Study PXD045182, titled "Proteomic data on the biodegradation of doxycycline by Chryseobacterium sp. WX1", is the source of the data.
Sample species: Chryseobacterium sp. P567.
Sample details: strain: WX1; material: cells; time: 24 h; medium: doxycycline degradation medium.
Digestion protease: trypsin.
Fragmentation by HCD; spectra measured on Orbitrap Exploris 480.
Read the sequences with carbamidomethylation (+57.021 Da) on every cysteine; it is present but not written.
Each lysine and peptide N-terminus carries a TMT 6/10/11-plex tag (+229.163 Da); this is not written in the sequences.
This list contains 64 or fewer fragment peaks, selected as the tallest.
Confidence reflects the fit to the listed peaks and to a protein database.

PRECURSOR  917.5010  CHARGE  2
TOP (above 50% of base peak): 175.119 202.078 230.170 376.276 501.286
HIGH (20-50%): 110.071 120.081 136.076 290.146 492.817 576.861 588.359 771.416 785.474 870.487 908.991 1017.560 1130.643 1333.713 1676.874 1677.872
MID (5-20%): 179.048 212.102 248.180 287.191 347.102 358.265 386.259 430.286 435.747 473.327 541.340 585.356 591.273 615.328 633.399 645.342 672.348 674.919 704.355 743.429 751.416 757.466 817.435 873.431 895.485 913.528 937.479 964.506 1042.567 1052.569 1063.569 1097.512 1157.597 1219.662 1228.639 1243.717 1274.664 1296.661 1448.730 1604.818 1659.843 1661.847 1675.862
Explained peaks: 230.17 is tag ion; 175.12 is y1; 501.29 is b3; 120.08 is immonium F; 870.49 is b7; 1333.71 is y12; 771.42 is b6; 1017.56 is b8; 908.99 is precursor-NH3^2+; 290.15 is y2; 1130.64 is b9; 1219.66 is y11; 1448.73 is y13; 386.26 is b2; 1243.72 is b10; 672.35 is b5; 287.19 is b1; 591.27 is y5; 964.51 is y8; 1063.57 is y9; 358.27 is a2; 704.36 is y6; 817.44 is y7; 615.33 is b4
Match: GVDNGVVFLIATEDR
Assignment confidence: 99%
Chemical formula: C78[13C]4H133N20[15N]O26
Calculated mass: 1832.9835 Da
Matched intensity: 46%
Observed mass: 1832.987 Da
Residues whose order the peaks leave open: A11-E13